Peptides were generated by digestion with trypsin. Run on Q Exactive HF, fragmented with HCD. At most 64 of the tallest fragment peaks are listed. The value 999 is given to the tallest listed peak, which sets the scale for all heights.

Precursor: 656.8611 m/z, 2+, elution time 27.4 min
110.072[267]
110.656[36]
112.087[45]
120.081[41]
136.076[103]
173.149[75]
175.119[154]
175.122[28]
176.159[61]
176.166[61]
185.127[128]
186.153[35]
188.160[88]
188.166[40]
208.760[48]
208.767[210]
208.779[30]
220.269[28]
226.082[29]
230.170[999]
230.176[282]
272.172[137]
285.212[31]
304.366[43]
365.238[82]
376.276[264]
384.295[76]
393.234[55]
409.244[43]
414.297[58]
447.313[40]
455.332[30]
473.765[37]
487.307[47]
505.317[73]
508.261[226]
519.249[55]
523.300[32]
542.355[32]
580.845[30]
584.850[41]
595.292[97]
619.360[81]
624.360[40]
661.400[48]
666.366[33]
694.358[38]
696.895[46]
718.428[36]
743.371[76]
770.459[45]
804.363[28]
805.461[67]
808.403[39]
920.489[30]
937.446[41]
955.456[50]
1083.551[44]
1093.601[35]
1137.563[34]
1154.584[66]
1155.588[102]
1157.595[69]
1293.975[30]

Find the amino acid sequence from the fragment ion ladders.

The uncharged mass of the precursor at m/z 656.8611 (2+) is 1311.708 Da.

y series from the C-terminal end, starting value H2O + H+ (19.018):
y1 376.276: +357.258 = K(+229.16)
y2 505.317: +129.041 = E
y3 619.360: +114.043 = N
y4 718.428: +99.068 = V
y5 805.461: +87.033 = S
y6 920.489: +115.028 = D
Going from the last y ion to the whole peptide (MH+): 392.23 = Y with the terminal +229.16

Start at 1.007 (a proton) and follow the b series from the N-terminus:
b1 393.234: +392.227 = Y with the terminal +229.16
b2 508.261: +115.027 = D
b3 595.292: +87.031 = S
b4 694.358: +99.066 = V
b5 808.403: +114.045 = N
b6 937.446: +129.043 = E
End of the b ladder to MH+ - H2O: 357.26 = K(+229.16)

The assignment is [+229.1629]-YDSVNEK[+229.1629], and calculation gives its mass as 1311.708 Da.

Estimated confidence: 99%
Peak identities: imm Y at 136.08 | tag ion at 230.17 | a1 at 365.24 | y1 at 376.28 | b1 at 393.23 | y2-H2O at 487.31 | y2 at 505.32 | b2 at 508.26 | b3 at 595.29 | y3 at 619.36 | a4 at 666.37 | b4 at 694.36 | y4 at 718.43 | y5 at 805.46 | b5 at 808.40 | y6 at 920.49 | b6 at 937.45